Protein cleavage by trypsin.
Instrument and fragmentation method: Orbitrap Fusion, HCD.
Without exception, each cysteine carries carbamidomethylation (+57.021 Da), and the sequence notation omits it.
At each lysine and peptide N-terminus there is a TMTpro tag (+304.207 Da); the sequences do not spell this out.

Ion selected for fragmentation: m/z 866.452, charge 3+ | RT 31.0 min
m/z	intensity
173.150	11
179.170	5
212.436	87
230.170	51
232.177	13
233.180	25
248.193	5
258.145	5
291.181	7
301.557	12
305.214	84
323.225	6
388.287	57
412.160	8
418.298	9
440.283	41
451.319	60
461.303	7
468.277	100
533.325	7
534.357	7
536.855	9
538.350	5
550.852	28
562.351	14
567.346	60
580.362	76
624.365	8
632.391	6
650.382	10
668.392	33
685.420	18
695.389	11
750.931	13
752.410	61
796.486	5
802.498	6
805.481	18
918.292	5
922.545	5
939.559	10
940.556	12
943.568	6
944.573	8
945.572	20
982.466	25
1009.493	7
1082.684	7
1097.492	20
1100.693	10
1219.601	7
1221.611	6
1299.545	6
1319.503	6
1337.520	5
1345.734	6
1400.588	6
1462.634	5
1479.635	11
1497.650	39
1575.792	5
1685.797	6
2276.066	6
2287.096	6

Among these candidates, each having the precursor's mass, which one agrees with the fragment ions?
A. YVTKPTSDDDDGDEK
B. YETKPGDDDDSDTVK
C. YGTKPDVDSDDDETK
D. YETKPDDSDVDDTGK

Pick A, YVTKPTSDDDDGDEK.

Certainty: 0.99
Ion assignments: y1 +K at 451.319, y2 +E at 580.362, y3 +D at 695.389, y4 +G at 752.410, y6 +DD at 982.466, y7 +D at 1097.492, y9 +SD at 1299.545, y10 +T at 1400.588, y11 +P at 1497.650, b1 +Y at 468.277, b2 +V at 567.346, b3 +T at 668.392, b4 +K at 1100.693, b4^2 at 550.852, b8^2 at 750.931, b13^2 at 1009.493, y2-18 at 562.351, y11-18 at 1479.635, b3-18 at 650.382, b4-18 at 1082.684, a1 at 440.283, TK internal at 534.357, whole tag at 305.214